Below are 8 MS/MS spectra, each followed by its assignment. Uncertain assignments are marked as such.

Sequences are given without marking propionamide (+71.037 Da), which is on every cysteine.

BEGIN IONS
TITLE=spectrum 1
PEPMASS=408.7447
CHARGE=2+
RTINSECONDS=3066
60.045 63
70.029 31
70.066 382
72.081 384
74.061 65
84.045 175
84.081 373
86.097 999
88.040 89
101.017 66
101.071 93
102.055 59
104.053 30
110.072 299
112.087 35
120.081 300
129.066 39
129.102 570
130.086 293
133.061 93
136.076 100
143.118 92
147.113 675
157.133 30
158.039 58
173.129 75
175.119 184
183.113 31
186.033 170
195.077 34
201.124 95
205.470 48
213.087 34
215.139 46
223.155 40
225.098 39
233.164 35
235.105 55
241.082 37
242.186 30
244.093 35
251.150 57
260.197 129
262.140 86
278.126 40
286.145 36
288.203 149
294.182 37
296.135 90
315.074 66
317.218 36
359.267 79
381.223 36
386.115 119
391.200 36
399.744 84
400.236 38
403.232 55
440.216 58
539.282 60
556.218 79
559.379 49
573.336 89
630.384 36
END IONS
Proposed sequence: QESIVLK
Chance of being right: 75%
Observed mass: 815.475 Da
Fragment matches: {"Imm-S": 60.045, "Imm-V": 72.081, "Imm-E-18": 84.045, "Imm-K-17": 84.081, "Imm-L/I": 86.097, "a1": 101.071, "Imm-E": 102.055, "y1-18": 129.102, "y1-17": 130.086, "y1": 147.113, "b2-17": 241.082, "y2-18": 242.186, "y2": 260.197, "y3": 359.267, "p-18^2": 399.744, "p-17^2": 400.236, "b4-18": 440.216, "b5-18": 539.282, "y5": 559.379}

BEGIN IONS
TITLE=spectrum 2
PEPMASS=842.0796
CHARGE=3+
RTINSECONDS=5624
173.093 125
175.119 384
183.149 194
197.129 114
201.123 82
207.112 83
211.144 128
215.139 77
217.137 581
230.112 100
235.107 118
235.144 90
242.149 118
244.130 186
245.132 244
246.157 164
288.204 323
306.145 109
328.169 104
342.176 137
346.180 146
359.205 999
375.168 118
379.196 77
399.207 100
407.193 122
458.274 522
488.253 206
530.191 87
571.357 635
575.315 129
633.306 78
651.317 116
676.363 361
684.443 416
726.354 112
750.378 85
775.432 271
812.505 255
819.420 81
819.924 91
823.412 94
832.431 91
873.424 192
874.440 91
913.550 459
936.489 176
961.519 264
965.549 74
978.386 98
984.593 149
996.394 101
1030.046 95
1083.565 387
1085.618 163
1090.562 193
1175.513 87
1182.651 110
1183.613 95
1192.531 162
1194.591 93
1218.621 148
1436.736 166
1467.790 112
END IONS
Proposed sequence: not identified
Observed mass: 2523.217 Da

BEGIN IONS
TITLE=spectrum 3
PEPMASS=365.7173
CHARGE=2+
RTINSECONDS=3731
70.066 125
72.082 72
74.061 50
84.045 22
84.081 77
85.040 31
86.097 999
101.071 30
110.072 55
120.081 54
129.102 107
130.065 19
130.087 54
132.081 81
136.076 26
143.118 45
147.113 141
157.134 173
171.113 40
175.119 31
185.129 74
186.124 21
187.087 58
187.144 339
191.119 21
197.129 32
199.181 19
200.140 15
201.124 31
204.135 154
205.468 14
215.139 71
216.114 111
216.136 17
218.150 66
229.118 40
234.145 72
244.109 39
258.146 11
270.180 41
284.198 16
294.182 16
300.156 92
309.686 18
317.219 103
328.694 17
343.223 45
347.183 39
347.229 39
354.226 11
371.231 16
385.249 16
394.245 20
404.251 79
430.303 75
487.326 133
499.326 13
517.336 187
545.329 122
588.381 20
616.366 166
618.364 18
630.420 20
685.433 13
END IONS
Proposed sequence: GWGLVAK
Chance of being right: 85%
Modifications: none | Monoisotopic mass: 729.4174 Da | Observed mass: 729.420 Da
Fragment matches: {"Imm-V": 72.082, "Imm-K-17": 84.081, "Imm-L/I": 86.097, "y1-18": 129.102, "y1-17": 130.087, "y1": 147.113, "y2-18": 200.140, "y2-17": 201.124, "a2": 216.114, "y2": 218.150, "b2": 244.109, "int. GLV": 270.180, "int. LVA": 284.198, "y3": 317.219, "y6-17^2": 328.694, "y4": 430.303, "y5": 487.326}

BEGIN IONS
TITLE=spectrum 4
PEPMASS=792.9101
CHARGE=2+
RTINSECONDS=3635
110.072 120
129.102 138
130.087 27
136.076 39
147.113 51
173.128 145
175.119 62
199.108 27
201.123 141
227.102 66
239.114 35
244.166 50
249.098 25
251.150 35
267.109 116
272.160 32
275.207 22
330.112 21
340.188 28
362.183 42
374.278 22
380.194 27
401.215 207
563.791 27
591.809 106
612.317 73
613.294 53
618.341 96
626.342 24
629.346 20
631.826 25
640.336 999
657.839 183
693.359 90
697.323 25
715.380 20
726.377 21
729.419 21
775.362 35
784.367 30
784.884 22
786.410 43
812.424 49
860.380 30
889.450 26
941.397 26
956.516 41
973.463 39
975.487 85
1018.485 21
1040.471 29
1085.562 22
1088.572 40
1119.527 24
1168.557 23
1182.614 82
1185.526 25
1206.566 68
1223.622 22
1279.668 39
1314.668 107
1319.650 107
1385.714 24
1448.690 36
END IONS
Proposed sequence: LHLCYPVQTSQPK
Chance of being right: 15%
Also possible: MGRDFAPGSVQKYK picked at isotope +1 10%
Observed mass: 1583.806 Da
Fragment matches (top candidate): {"Imm-H": 110.072, "y1-18": 129.102, "y1-17": 130.087, "Imm-Y": 136.076, "y1": 147.113, "y2": 244.166, "b2": 251.150, "b9^2": 563.791}

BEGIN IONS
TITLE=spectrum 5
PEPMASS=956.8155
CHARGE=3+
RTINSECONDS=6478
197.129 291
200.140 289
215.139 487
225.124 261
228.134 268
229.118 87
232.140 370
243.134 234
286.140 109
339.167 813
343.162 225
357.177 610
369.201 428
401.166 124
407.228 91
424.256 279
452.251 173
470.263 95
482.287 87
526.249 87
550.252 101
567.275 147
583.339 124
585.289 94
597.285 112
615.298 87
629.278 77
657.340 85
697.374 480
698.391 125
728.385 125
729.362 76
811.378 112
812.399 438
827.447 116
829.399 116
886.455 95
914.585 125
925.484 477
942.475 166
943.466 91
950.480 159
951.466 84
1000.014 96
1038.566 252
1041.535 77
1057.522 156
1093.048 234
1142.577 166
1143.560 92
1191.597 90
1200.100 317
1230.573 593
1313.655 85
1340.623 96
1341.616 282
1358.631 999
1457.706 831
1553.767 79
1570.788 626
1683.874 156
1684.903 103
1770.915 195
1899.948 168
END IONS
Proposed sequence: no peptide assigned
Observed mass: 2867.425 Da

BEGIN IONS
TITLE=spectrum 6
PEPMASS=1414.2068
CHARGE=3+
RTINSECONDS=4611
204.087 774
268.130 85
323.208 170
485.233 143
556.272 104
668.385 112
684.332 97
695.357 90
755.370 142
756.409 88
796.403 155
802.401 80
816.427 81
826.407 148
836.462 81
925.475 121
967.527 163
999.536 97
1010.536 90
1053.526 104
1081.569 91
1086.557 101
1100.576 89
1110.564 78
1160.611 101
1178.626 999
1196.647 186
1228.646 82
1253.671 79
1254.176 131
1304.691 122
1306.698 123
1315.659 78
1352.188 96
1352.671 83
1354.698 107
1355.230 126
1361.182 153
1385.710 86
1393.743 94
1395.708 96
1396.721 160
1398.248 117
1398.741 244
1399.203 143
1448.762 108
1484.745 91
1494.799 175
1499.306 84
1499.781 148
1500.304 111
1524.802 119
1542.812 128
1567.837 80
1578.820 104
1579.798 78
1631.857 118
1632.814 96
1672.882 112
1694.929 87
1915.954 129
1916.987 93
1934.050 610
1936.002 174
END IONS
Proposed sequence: unknown
Observed mass: 4239.599 Da

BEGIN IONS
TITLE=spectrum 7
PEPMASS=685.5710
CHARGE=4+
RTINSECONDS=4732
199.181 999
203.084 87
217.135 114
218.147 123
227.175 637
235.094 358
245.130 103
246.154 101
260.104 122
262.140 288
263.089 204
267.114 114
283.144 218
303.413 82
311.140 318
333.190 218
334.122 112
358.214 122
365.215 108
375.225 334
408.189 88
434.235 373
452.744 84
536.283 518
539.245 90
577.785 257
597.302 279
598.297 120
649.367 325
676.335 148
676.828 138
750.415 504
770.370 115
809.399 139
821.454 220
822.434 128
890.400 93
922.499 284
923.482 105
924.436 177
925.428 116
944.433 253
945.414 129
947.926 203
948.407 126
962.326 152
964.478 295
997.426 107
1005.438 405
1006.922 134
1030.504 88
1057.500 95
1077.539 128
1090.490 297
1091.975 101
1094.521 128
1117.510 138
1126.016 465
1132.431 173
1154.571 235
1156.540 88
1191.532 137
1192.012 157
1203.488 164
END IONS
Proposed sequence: no confident match
Observed mass: 2738.255 Da

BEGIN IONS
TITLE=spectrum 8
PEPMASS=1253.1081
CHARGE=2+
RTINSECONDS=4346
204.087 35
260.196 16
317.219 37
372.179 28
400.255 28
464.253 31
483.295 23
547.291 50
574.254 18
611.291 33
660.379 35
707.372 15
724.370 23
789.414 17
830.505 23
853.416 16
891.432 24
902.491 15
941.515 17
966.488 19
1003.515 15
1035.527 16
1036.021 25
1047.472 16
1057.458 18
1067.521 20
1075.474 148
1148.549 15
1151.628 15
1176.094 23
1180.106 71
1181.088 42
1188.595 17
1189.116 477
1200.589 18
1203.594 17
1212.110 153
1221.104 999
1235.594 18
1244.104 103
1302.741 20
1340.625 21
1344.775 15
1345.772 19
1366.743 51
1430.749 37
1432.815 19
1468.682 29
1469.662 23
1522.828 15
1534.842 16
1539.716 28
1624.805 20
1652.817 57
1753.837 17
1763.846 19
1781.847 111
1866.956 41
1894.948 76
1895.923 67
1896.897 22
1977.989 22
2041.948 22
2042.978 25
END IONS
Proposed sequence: EIEMASEERPPAQALEIM(ox)M(ox)GLK
Chance of being right: 99%
Modifications: oxidation on M18 and oxidation on M19 | Monoisotopic mass: 2504.1961 Da | Observed mass: 2504.202 Da
Fragment matches: {"y2": 260.196, "y3": 317.219, "b3": 372.179, "y4-64": 400.255, "y4": 464.253, "y5-64": 547.291, "b5": 574.254, "y5": 611.291, "y6-64": 660.379, "y13-17^2": 707.372, "y6": 724.370, "y7-64": 789.414, "y7": 853.416, "b16^2": 891.432, "y8": 966.488, "y19-64^2": 1035.527, "y19-64^2 13C": 1036.021, "b9-18": 1057.458, "y19^2": 1067.521, "b9": 1075.474, "y10-17": 1148.549, "y21^2": 1188.595, "p-64^2": 1221.104, "p-18^2": 1244.104, "b12": 1340.625, "y13-64": 1366.743, "y13": 1430.749, "b13": 1468.682, "b14": 1539.716, "a15": 1624.805, "b15": 1652.817, "a16": 1753.837, "b16-18": 1763.846, "b16": 1781.847, "b17": 1894.948, "b18": 2041.948}

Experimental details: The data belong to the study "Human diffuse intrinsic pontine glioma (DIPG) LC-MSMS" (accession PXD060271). Sampled organism(s): Homo sapiens. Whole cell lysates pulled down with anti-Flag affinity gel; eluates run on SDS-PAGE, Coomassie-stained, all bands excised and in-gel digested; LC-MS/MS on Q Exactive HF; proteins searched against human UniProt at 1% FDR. Enzyme: trypsin. Spectra were acquired by HCD fragmentation; the instrument was Q Exactive HF.